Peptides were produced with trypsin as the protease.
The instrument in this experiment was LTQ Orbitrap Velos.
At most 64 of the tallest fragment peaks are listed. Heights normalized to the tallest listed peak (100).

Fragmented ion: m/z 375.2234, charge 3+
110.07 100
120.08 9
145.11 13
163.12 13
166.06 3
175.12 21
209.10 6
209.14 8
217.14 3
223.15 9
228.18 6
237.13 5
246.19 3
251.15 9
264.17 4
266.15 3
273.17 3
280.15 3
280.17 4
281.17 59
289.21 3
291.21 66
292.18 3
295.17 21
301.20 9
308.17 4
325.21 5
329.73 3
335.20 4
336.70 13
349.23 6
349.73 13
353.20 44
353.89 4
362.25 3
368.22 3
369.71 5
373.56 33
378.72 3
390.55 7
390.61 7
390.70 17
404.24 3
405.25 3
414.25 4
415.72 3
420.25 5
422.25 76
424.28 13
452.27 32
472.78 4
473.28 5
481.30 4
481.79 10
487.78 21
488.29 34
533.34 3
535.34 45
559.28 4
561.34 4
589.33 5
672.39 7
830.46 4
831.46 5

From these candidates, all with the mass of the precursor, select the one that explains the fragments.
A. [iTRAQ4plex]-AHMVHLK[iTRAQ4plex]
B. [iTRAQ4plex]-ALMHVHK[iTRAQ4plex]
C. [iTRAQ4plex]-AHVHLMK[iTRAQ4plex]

C.

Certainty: almost certain, 98%
Fragment ions: 110.07 Imm-H | 209.14 int(HV-CO) | 223.15 int(HL-CO) | 237.13 int(HV) | 251.15 int(HL) | 291.21 y1 | 295.17 b4^2+ | 325.21 a2 | 336.70 y4^2+ | 353.20 b2 | 404.24 y2-H2O | 422.25 y2 | 424.28 a3 | 452.27 b3 | 535.34 y3 | 561.34 a4 | 589.33 b4 | 672.39 y4